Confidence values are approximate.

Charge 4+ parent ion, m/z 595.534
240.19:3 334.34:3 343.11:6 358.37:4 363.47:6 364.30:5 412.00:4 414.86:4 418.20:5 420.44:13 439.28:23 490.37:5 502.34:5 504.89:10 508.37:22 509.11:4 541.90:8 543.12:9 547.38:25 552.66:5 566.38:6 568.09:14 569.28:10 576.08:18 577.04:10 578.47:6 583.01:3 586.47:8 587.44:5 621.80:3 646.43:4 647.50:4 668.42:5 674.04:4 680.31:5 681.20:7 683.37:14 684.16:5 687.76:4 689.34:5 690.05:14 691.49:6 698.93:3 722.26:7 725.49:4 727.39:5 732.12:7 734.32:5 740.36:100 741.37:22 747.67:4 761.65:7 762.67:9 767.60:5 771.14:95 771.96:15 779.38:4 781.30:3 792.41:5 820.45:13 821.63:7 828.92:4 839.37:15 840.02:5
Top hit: HQGVM[Oxidation]VGMGQK[Label:13C(6)]DSYVGDEAQSK[Label:13C(6)] (95%)
Formula: C85[13C]12H155N29O36S2; Monoisotopic mass: 2378.1034 Da; Matched intensity: 51%; Cleavages seen: 8 of 21; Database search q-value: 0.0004; Measured neutral mass: 2378.107 Da
Fragment ions: {"240.19": "y2", "420.44": "y8++", "439.28": "y4", "547.38": "b15+++", "668.42": "b6", "683.37": "y6", "689.34": "b13++", "740.36": "y7", "741.37": "y7 13C", "762.67": "y14++", "771.14": "b14++", "820.45": "b15++", "839.37": "y8 or b8-NH3"}

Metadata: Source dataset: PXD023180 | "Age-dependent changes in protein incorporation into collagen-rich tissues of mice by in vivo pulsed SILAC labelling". The specimen is from Mus musculus. Bone/cartilage: DTT/IAA, 4 M GuHCl, trypsin; plasma and cryomilled skin: urea/SDS extraction, methanol/chloroform precipitation, trypsin; C18 SPE. Nano-LC (50 cm EASY-Spray, 60 min gradient) on Orbitrap Fusion Lumos or Q Exactive HF. Cleaved with trypsin. Peptide fragmentation: CID. Fragment masses are of low resolution, good to about 0.5 m/z.